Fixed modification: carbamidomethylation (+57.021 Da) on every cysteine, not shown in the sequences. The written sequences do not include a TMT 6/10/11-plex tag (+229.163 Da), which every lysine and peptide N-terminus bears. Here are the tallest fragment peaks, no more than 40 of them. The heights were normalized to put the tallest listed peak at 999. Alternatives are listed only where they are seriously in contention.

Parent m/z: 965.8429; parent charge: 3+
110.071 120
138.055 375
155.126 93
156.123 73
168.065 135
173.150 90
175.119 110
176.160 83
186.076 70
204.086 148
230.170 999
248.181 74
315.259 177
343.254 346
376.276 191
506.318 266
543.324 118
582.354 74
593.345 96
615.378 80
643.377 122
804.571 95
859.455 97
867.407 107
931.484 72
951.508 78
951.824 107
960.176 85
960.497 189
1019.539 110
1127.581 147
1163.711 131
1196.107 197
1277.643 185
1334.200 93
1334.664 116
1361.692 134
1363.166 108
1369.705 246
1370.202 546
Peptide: LYHSEAFTVNFGDTEEAKK plus a sodium ion in place of a proton (+21.982 Da), site not determined [40%] or something else [60%]
Measured neutral mass: 2894.507 Da
Peak assignments: 110.071 imm(H), 230.170 cleaved tag, 315.259 a1, 343.254 b1, 376.276 y1, 506.318 b2, 582.354 y6(2+), 615.378 a3, 643.377 b3, 804.571 y3, 859.455 b5, 960.176 precursor-NH3(3+), 1163.711 y6

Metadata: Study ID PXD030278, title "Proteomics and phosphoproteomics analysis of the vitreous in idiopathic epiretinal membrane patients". Organism(s): Homo sapiens. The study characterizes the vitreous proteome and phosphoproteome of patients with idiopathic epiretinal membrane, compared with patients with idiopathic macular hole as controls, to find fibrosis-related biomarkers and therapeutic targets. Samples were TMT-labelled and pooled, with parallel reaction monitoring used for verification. Sample conditions: material: vitreous humor. Enzyme: trypsin. Mass spectrometer: Orbitrap Exploris 480. Fragmentation method: HCD.